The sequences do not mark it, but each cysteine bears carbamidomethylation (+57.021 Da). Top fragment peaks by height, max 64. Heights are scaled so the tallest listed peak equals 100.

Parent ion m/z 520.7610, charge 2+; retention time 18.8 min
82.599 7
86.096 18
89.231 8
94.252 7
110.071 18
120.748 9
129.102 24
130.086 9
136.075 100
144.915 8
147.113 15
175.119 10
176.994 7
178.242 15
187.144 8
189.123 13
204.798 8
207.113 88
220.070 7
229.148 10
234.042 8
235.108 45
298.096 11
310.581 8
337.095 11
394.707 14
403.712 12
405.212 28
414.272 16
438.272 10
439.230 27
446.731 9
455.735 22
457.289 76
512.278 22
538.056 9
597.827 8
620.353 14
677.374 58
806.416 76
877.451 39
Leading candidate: YAEGYPGKR
Confidence: 0.99
Monoisotopic mass: 1039.5087 Da; Precursor error: -1.2 ppm; Intensity explained: 62%; Cleavages seen: 6 of 8; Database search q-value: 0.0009; Protein: Serine hydroxymethyltransferase (glyA, A0A2G8I1R4); Location: 47-55; Protein's organism: Prevotella intermedia; Neutral mass: 1039.507 Da; Order taken from the database: P6-K8
Identified fragments: y1 175.12; y4 457.29; y4²⁺ 229.15; y5 620.35; y6 677.37; y7 806.42; y7²⁺ 403.71; y8 877.45; y8²⁺ 439.23; b2 235.11; y7-H2O²⁺ 394.71; a2 207.11; imm(Y) 136.08

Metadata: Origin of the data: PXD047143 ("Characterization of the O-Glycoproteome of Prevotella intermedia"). Sample: Prevotella intermedia ATCC 25611 = DSM 20706. The proteins were cleaved with trypsin. The measurements used Orbitrap Fusion Lumos as the mass spectrometer and HCD for fragmentation.